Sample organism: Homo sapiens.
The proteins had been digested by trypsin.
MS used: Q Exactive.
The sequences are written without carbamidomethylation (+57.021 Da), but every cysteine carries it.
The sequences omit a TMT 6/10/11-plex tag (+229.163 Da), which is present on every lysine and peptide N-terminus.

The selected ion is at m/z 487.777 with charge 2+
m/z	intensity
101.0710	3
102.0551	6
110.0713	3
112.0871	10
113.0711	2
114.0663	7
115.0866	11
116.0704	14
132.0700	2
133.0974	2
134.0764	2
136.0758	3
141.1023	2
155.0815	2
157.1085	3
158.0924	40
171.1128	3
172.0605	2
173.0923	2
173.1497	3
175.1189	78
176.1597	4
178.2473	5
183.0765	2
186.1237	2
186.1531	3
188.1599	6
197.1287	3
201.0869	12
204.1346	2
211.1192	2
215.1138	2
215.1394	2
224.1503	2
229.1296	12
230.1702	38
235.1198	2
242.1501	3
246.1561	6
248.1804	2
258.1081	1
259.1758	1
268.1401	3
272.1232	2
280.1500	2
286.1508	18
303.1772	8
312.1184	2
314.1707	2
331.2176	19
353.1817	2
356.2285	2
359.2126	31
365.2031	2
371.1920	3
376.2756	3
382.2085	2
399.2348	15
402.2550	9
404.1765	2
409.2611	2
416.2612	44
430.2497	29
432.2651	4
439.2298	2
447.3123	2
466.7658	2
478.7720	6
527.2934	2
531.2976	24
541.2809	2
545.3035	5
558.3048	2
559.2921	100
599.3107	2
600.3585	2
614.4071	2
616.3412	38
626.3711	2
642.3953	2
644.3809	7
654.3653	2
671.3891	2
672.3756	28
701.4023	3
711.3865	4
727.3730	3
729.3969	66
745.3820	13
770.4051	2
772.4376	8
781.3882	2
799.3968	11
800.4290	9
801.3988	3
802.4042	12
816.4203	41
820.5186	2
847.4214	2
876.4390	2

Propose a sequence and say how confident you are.
  EAELGAR, 99%

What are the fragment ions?
102.0551 = E immonium, 112.0871 = R-NH3 immonium, 157.1085 = y1-H2O, 158.0924 = y1-NH3, 171.1128 = internal LG, 173.0923 = internal AE-CO, 175.1189 = y1, 183.0765 = internal AE-H2O, 201.0869 = internal AE, 229.1296 = y2-NH3, 230.1702 = cleaved tag, 242.1501 = internal LGA, 246.1561 = y2, 286.1508 = y3-NH3, 303.1772 = y3, 314.1707 = internal AEL, 331.2176 = a1, 359.2126 = b1, 371.1920 = internal AELG, 399.2348 = y4-NH3, 402.2550 = a2, 416.2612 = y4, 430.2497 = b2, 478.7720 = precursor-H2O++, 527.2934 = y5-H2O, 531.2976 = a3, 541.2809 = b3-H2O, 545.3035 = y5, 559.2921 = b3, 599.3107 = y6-NH3, 616.3412 = y6, 644.3809 = a4, 654.3653 = b4-H2O, 672.3756 = b4, 701.4023 = a5, 711.3865 = b5-H2O, 729.3969 = b5, 772.4376 = a6, 800.4290 = b6